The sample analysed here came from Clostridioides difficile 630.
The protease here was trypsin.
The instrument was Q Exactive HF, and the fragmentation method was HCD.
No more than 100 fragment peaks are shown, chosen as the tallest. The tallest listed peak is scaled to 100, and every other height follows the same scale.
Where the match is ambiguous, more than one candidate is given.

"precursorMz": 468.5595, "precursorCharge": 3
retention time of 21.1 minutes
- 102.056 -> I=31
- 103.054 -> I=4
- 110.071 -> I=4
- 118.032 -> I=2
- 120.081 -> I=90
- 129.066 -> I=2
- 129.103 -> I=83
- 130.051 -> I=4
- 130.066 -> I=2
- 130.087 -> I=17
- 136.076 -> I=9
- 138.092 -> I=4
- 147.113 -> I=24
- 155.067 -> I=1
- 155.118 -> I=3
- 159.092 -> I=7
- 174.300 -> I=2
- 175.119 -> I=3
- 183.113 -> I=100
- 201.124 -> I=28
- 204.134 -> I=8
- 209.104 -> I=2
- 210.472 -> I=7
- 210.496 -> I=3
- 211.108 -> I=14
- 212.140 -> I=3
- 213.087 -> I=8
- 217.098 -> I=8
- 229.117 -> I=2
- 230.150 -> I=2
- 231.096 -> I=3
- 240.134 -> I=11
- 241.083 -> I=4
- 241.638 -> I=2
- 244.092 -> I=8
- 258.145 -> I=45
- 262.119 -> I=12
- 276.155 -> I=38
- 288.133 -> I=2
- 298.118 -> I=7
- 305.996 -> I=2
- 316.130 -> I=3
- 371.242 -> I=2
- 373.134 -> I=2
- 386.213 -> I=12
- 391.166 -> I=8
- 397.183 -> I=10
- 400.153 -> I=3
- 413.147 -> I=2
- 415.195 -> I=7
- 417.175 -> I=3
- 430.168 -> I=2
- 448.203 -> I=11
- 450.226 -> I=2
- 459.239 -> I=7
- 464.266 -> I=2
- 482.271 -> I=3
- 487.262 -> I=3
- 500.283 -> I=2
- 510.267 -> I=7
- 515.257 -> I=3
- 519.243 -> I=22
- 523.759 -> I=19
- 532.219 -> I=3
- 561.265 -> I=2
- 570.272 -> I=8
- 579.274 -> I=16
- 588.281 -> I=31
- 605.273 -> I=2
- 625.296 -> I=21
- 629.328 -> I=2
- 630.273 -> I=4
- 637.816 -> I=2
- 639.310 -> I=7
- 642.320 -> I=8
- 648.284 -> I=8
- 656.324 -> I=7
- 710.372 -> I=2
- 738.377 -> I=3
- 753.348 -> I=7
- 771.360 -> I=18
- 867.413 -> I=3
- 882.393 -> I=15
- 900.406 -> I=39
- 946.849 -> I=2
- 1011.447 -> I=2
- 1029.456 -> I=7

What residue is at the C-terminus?
Lysine, symbol K.

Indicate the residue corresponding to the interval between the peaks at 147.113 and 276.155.
Difference 129.042, in line with glutamate (E) (residue mass 129.043).

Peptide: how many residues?
Residue count: 12.

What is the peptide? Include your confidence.
EVEERIEAGDEK
Conf.: confident, 99%

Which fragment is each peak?
| m/z | ion |
|---|---|
| 147.11 | y1 +K |
| 276.16 | y2 +E |
| 448.20 | y4 +GD |
| 519.24 | y5 +A |
| 648.28 | y6 +E |
| 459.24 | y8(2+) +RI |
| 523.76 | y9(2+) +E |
| 588.28 | y10(2+) +E |
| 637.82 | y11(2+) +V |
| 229.12 | b2 +EV |
| 129.10 | y1-H2O |
| 130.09 | y1-NH3 |
| 258.15 | y2-H2O |
| 630.27 | y6-H2O |
| 316.13 | y6-NH3(2+) |
| 579.27 | y10-H2O(2+) |
| 211.11 | b2-H2O |
| 625.30 | b5-H2O |
| 738.38 | b6-H2O |
| 867.41 | b7-H2O |
| 102.06 | a1 |
| 201.12 | a2 |
| 244.09 | int(AGD) |
| 373.13 | int(EAGD) |
| 397.18 | int(EER-H2O) |
| 415.20 | int(EER) |